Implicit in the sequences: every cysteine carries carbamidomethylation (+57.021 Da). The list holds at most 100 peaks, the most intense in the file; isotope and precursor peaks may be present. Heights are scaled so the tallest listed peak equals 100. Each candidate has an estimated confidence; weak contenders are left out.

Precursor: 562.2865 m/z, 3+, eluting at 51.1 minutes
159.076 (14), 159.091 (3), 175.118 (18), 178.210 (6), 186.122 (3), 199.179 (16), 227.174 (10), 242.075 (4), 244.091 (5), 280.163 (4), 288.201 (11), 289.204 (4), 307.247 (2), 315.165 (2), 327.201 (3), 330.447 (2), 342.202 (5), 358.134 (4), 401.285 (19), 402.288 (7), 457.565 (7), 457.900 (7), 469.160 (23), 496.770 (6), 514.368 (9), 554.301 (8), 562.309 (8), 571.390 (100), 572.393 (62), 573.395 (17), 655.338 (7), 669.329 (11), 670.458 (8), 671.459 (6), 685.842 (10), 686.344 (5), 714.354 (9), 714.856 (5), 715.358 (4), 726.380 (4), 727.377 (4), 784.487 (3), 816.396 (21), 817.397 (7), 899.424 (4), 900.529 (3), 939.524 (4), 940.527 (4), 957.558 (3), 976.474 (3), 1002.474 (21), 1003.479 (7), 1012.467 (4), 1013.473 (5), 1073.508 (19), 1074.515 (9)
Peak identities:
175.118 → y1 +R
288.201 → y2 +I
554.301 → y4 +EH
669.329 → y5 +D
816.396 → y6 +F
1002.474 → y7 +W
1073.508 → y8 +A
685.842 → y11 2+ +PSL
714.354 → y12 2+ +G
159.076 → b2 +SA
315.165 → b4 +VG
159.091 → imm(W)
289.204 → y2 isotope
686.344 → y11 2+ isotope
714.856 → y12 2+ isotope
715.358 → y12 2+ 2nd isotope
817.397 → y6 isotope
1003.479 → y7 isotope
1074.515 → y8 isotope
Sequences that fit: {"SAVGPSLAWFDEHIR": "99%"}
Mods: none
Precursor mass error: +0.5 ppm
Intensity explained: 32%
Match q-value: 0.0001
From protein: Integral membrane indolylacetylinositol arabinosyltransferase EmbC (embC, I7FMU5)
Neutral mass: 1683.838 Da
Order not fixed by the main ion series: S1-A2, P5-L7, E12-H13

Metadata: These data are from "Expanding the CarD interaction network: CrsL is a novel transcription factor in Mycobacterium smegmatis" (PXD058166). The biological material was derived from Mycolicibacterium smegmatis. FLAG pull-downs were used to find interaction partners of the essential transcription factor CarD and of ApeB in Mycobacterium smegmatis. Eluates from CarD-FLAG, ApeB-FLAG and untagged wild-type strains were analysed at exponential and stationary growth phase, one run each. Recorded for this sample: material: cells; genotype: ApeB-FLAG; treatment: anhydrotetracycline induction; dose: 10 ng/mL anhydrotetracycline; time: stationary phase (24 h); medium: Middlebrook 7H9 with 0.2% glycerol and 0.05% Tween 80; extract: anti-FLAG immunoprecipitation eluate. Protease used: trypsin. The measurements used Orbitrap Fusion Lumos as the mass spectrometer and HCD for fragmentation.